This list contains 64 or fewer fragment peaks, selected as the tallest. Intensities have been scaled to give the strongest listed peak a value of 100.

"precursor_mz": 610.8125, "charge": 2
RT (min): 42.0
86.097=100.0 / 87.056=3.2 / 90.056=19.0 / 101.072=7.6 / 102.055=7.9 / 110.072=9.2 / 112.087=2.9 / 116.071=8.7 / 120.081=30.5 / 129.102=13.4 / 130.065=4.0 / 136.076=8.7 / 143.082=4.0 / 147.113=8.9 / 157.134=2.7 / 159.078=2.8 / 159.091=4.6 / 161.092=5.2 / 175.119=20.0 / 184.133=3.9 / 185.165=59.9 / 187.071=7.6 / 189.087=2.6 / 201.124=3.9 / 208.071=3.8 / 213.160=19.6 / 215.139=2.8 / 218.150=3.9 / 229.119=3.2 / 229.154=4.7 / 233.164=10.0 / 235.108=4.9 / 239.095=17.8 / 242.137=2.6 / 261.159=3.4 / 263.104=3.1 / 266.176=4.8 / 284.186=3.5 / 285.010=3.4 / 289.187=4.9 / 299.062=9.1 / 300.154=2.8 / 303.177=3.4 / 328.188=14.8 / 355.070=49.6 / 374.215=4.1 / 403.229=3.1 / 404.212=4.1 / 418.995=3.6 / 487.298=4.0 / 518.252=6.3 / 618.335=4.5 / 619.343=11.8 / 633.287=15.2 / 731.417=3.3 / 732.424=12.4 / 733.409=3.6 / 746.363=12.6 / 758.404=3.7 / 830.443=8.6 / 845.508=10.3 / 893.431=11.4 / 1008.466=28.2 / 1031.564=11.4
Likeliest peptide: VLDFLDNDAAK
Conf.: firm, 99%
PTMs: none; Chemical formula: C54H85N13O19; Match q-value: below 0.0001; Species: Myxococcus xanthus
Explained peaks:
  86.097 L/I immonium
  87.056 N immonium
  120.081 F immonium
  129.102 y1-18
  143.082 int AA
  147.113 y1
  159.078 int DA-28
  185.165 a2
  187.071 int DA
  201.124 y2-17
  213.160 b2
  218.150 y2
  229.119 int LD
  233.164 int FL-28
  235.108 int DF-28
  261.159 int FL
  263.104 int DF
  289.187 y3
  328.188 b3
  404.212 y4
  518.252 y5
  633.287 y6
  746.363 y7
  893.431 y8
  1008.466 y9

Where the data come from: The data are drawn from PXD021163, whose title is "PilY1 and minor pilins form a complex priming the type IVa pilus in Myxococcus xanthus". The sample derives from Myxococcus xanthus DK 1622. The sample: strain: DK1622 derivative. The sample was digested using trypsin. Instrument = Q Exactive.